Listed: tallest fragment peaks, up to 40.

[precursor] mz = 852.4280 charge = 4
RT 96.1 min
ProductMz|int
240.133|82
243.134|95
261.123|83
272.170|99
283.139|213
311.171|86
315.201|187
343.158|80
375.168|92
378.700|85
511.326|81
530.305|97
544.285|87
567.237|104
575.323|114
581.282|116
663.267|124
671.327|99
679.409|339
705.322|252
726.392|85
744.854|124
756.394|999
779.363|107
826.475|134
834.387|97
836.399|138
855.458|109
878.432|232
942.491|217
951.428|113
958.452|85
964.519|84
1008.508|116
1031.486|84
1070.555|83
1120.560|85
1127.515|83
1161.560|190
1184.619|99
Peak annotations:
530.305: y5+
756.394: y7+ +PE
378.700: y7++
855.458: y8+ +V
942.491: y9+ +S
1070.555: y10+ +Q
261.123: b2+ +LM[Oxidation]
375.168: b3+ +N
744.854: b13++
1008.508: y19-H2O++
311.171: b3-CH4SO+
836.399: b15-NH3++
343.158: LND internal
Top hit: LM[Oxidation]NTLKQEDGLNDLSATVTYLQSVPEVNAAR 90%
Chemical formula: C145H240N40O52S | Theoretical neutral mass: 3405.7086 Da | Share of listed intensity explained: 40% | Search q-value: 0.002 | Neutral mass: 3405.683 Da | Stretches of unproven order: L1-M2, T4-D13, L14-L21, P25-E26, V27-R31

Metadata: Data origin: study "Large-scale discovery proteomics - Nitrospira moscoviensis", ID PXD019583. Derived from Nitrospira moscoviensis. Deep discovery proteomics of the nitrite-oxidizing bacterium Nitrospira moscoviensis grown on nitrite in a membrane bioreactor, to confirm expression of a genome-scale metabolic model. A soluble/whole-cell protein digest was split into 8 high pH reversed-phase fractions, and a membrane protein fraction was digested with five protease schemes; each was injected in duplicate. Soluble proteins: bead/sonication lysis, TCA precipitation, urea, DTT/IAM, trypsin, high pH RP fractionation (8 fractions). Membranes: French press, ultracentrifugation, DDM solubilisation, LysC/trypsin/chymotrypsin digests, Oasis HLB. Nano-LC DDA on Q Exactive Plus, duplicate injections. The sample: run type: fraction series; strain: M-1; genome: NZ_CP011801.1; material: cells; medium: NOB mineral salts medium with nitrite; setting: membrane bioreactor, steady state; extract: soluble protein fraction, high pH reversed-phase fractionated; fraction: high pH fraction 6. The digestion used trypsin.